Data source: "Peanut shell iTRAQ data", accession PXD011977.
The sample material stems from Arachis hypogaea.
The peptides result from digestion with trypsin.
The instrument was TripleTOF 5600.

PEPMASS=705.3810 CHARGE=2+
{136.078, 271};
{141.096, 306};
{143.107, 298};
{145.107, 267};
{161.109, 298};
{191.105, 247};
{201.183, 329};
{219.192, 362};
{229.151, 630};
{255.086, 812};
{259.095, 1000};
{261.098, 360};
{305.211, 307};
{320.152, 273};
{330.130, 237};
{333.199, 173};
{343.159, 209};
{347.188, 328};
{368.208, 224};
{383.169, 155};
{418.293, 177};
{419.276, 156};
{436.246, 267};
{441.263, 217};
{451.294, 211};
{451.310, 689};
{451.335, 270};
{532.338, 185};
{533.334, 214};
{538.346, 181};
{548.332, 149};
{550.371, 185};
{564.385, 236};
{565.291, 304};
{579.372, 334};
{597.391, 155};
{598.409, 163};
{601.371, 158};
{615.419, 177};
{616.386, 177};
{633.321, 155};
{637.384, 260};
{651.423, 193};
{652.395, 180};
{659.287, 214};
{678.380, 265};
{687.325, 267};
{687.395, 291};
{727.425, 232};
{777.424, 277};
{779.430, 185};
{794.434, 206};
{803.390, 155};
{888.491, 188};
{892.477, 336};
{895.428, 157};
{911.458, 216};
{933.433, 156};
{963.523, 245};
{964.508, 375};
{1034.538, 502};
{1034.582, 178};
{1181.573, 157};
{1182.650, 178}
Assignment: [+304.2054]-MELVDAAFPL - secure, 99%
Mods: an iTRAQ 8-plex tag on the N-terminus
Molecular formula: C58[13C]7H104N13[15N]O18S
Calculated mass: 1408.7579 Da
Precursor error: -7.4 ppm
Matched intensity: 17%
Backbone bonds with an ion: 8 of 9
Measured neutral mass: 1408.747 Da
Cleavage: one end was not made by the enzyme
Order not fixed by the main ion series: P9-L10
Ion assignments: 229.151 is y2 | 305.211 is cleaved tag | 436.246 is b1 | 565.291 is b2 | 633.321 is y6 | 678.380 is b3 | 892.477 is b5 | 963.523 is b6 | 1034.538 is b7